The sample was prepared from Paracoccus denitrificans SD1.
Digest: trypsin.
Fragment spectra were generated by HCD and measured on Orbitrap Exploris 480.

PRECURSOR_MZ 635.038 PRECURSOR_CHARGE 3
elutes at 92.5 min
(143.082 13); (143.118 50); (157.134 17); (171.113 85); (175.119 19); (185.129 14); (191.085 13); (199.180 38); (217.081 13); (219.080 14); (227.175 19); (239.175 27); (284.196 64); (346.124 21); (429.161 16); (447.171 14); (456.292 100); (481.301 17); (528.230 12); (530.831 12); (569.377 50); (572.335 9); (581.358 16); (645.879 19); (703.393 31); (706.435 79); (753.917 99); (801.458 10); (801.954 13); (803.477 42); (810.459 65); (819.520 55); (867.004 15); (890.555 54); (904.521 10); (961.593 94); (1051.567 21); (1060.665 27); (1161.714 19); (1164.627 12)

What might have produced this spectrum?
1. VAILTDETVAALHLPALR - 99%

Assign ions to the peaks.
y_4 = 456.292, y_14++ = 753.917, y_9 = 961.593, b_2 = 171.113, y_6 = 706.435, y_15++ = 810.459, b_3 = 284.196, y_7 = 819.520, y_8 = 890.555, a_2 = 143.118, y_5 = 569.377, internal IL-CO = 199.180, y_13++ = 703.393, y_10 = 1060.665, internal TDE = 346.124, y_11 = 1161.714, internal IL = 227.175, y_1 = 175.119, y_12++ = 645.879, y_9++ = 481.301, internal AI-CO = 157.134, y_11++ = 581.358, y_16++ = 867.004, internal TDET = 447.171, internal AI = 185.129, y_15-H2O++ M+1 = 801.954, internal TD = 217.081, internal AA = 143.082, y_10++ = 530.831, y_15-H2O++ = 801.458

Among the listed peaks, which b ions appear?
b2 and b3.

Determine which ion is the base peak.
The signal at m/z 456.292 corresponds to y_4, namely the last 4 residues (PALR), charge 1+.

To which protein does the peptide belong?
3-dehydroquinate synthase (aroB, A1B1J4), residues 40 to 57.